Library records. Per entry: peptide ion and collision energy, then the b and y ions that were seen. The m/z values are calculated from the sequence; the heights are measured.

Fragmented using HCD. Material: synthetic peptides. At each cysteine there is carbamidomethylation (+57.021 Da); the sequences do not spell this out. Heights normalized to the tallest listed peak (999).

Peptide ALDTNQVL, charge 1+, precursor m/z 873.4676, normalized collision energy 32
742.373   280 "b7+"
643.305   999 "b6+"
515.246   719 "b5+"
401.203   639 "b4+"
300.155   659 "b3+"
185.128   460 "b2+"
132.102   160 "y1+"

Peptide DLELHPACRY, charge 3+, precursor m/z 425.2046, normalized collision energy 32
803.362   50 "y6+"
666.303   999 "y5+"
569.250   90 "y4+"
523.248   60 "y8++"
498.213   50 "y3+"
458.727   20 "y7++"
402.185   160 "y6++"
338.182   10 "y2+"
333.655   130 "y5++"
229.118   50 "b2+"
182.081   20 "y1+"

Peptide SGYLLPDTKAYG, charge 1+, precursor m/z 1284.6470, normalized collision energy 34
1209.615   20 "b11+"
1046.552   90 "b10+"
864.446   30 "y8+"
751.362   240 "y7+"
654.309   20 "y6+"
539.282   110 "y5+"
534.292   60 "b5+"
438.235   100 "y4+"
421.208   340 "b4+"
308.124   999 "b3+"

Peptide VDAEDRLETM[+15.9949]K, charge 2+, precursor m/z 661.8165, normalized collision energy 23
1176.520   90 "b10+"
1108.530   40 "y9+"
1037.493   10 "y8+"
1029.485   50 "b9+"
928.437   150 "b8+"
908.451   40 "y7+"
799.394   30 "b7+"
793.424   100 "y6+"
686.310   30 "b6+"
637.323   10 "y5+"
612.282   110 "y10++"
588.764   10 "b10++"
554.769   999 "y9++"
530.209   70 "b5+"
524.238   10 "y4+"
515.246   10 "b9++"
454.729   40 "y7++"
415.182   30 "b4+"
397.215   10 "y6++"
395.196   150 "y3+"
294.148   50 "y2+"
286.140   10 "b3+"
215.103   60 "b2+"
147.113   60 "y1+"

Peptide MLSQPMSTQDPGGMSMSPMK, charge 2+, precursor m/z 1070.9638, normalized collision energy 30
1681.705   160 "y16+"
1584.652   20 "y15+"
1453.612   130 "y14+"
1366.580   90 "y13+"
1265.532   50 "y12+"
1137.474   140 "y11+"
1119.481   20 "b10+"
1022.447   999 "y10+"
1004.454   50 "b9+"
925.394   40 "y9+"
868.373   50 "y8+"
841.356   210 "y16++"
811.351   20 "y7+"
680.311   110 "y6+"
593.279   40 "y5+"
462.238   150 "y4+"
460.222   70 "b4+"
375.206   210 "y3+"
332.164   70 "b3+"
278.153   20 "y2+"
245.132   380 "b2+"
147.113   30 "y1+"

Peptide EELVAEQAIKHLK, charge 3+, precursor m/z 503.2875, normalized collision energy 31
1037.610   50 "y9+"
966.573   40 "y8+"
837.531   60 "y7+"
709.472   100 "y6+"
689.906   20 "y12++"
638.435   50 "y5+"
625.385   250 "y11++"
568.843   490 "y10++"
525.351   70 "y4+"
519.309   999 "y9++"
483.790   110 "y8++"
419.269   80 "y7++"
397.256   70 "y3+"
372.177   20 "b3+"
260.197   60 "y2+"
259.092   100 "b2+"
147.113   70 "y1+"

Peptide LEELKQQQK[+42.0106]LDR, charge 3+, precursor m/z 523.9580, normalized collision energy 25
957.511   10 "y7+"
829.453   10 "y6+"
728.891   420 "y11++"
701.394   30 "y5+"
664.370   999 "y10++"
599.849   190 "y9++"
573.336   40 "y4+"
543.307   120 "y8++"
403.230   40 "y3+"
372.177   50 "b3+"
243.134   240 "b2+"
175.119   10 "y1+"

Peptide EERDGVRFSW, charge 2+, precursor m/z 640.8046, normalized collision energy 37
989.480   40 "b8+"
866.416   599 "y7+"
751.389   939 "y6+"
694.367   110 "y5+"
686.310   250 "b6+"
595.299   260 "y4+"
587.242   130 "b5+"
576.283   999 "y9++"
538.760   859 "b9++"
530.221   430 "b4+"
511.762   549 "y8++"
495.244   140 "b8++"
439.198   30 "y3+"
421.709   619 "b7++"
415.194   190 "b3+"
292.129   549 "y2+"
259.092   80 "b2+"
205.097   629 "y1+"

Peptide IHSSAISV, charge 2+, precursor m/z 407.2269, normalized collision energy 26
696.367   210 "b7+"
609.336   579 "b6+"
496.251   679 "b5+"
348.687   60 "b7++"
338.182   70 "b3+"
318.202   20 "y3+"
251.150   190 "b2+"
205.118   999 "y2+"
118.086   539 "y1+"

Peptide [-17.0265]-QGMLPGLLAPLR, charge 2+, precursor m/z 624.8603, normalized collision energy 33
836.535   999 "y8+"
739.482   240 "y7+"
682.461   100 "y6+"
680.344   20 "b7+"
569.377   350 "y5+"
567.260   80 "b6+"
510.238   20 "b5+"
475.313   20 "y9++"
456.293   350 "y4+"
418.771   589 "y8++"
413.185   100 "b4+"
385.256   220 "y3+"
300.101   130 "b3+"
175.119   50 "y1+"

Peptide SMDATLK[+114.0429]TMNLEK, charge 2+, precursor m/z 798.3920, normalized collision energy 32
1377.704   280 "y11+"
1320.629   70 "b11+"
1262.677   260 "y10+"
1191.640   509 "y9+"
1090.593   639 "y8+"
977.508   929 "y7+"
735.371   999 "y6+"
634.323   300 "y5+"
596.324   90 "y9++"
545.800   130 "y8++"
506.192   110 "b5+"
503.282   350 "y4+"
405.144   130 "b4+"
389.239   150 "y3+"
334.107   909 "b3+"
276.155   200 "y2+"
219.080   310 "b2+"
147.113   280 "y1+"